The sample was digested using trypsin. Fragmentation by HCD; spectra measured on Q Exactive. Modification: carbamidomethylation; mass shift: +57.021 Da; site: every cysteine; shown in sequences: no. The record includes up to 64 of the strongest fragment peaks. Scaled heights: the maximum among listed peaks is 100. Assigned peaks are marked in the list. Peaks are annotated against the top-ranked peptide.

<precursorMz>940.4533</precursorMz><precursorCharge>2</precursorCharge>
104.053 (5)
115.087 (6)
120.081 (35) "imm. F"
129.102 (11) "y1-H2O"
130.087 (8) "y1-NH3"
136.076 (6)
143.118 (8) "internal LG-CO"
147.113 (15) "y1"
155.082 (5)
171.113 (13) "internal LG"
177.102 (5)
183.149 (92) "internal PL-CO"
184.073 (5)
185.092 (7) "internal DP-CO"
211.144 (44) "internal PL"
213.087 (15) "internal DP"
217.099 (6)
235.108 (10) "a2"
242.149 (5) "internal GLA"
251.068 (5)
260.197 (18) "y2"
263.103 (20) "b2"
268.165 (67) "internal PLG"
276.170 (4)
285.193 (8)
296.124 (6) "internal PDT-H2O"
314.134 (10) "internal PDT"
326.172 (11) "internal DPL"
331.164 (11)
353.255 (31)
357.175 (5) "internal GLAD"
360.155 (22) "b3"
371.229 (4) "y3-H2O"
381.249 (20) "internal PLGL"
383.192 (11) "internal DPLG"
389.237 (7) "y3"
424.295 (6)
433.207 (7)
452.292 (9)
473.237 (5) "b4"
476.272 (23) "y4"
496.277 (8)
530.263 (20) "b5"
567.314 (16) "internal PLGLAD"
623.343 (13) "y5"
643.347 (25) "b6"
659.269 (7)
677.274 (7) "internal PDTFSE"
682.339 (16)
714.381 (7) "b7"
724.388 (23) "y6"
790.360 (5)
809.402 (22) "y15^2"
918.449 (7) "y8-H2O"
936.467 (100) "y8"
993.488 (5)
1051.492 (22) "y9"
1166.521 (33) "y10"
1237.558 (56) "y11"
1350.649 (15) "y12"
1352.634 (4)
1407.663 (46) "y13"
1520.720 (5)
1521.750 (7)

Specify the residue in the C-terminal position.
It is lysine (K).

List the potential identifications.
FDPLGLADDPDTFSELK [99%]

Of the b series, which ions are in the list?
b2, b3, b4, b5, b6 and b7.

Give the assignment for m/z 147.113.
The peak at m/z 147.113 is the ion y1, which here means the last residue (K), charge 1+.

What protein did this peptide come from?
Chlorophyll a-b binding protein, chloroplastic (D9Q98_006051, A0A9D4Z0X1), residues 198 to 214; the same sequence is also encoded elsewhere (other genes: 1).

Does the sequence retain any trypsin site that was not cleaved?
No missed cleavages.